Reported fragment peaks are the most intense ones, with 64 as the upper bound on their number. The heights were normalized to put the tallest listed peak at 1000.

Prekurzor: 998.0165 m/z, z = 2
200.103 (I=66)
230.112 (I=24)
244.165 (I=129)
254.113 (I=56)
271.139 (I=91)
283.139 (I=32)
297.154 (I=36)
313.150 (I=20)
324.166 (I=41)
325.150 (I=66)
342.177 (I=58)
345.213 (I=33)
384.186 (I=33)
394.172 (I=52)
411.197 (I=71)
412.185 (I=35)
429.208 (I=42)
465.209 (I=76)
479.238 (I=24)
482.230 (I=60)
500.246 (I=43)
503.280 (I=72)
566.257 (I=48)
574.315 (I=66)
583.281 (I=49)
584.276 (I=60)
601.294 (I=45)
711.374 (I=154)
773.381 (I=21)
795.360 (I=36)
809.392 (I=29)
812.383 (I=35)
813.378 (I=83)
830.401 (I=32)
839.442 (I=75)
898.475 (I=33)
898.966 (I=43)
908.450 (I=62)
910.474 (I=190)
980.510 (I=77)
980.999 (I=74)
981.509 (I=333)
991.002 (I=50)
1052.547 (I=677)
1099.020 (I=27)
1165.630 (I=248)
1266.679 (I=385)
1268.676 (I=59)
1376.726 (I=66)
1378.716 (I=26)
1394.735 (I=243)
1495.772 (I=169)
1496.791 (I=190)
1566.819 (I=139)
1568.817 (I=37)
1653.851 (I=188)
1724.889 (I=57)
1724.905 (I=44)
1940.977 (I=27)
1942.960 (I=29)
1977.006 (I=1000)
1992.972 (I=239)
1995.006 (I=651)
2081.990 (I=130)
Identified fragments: 244.165 y2+ | 345.213 y3+ | 503.280 y5+ | 574.315 y6+ | 711.374 y7+ | 839.442 y8+ | 910.474 y9+ | 981.509 y10+ | 1052.547 y11+ | 1165.630 y12+ | 1266.679 y13+ | 1394.735 y14+ | 1495.772 y15+ | 1566.819 y16+ | 1653.851 y17+ | 1724.889 y18+ | 898.475 y19++ | 200.103 b2+ | 271.139 b3+ | 342.177 b4+ | 429.208 b5+ | 500.246 b6+ | 601.294 b7+ | 830.401 b9+ | 1376.726 y14-H2O+ | 254.113 b3-NH3+ | 324.166 b4-H2O+ | 325.150 b4-NH3+ | 411.197 b5-H2O+ | 412.185 b5-NH3+ | 482.230 b6-H2O+ | 583.281 b7-H2O+ | 812.383 b9-H2O+ | 813.378 b9-NH3+ | 230.112 internal TQ
Proposed sequence: QAAASATQTIAAAQHAASTPK
Reliability: 0.99
Modified residues: none; Molecular formula: C83H139N27O30; Monoisotopic mass: 1994.0181 Da; Observed mass: 1994.018 Da; Order taken from the database: Q1-A2, A17-S18, P20-K21

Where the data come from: Origin (species): Homo sapiens. The sample: material: kidney glomeruli (laser-microdissected, FFPE biopsy); clinical group: minimal change disease. The sample was digested using trypsin. The instrument was Q Exactive.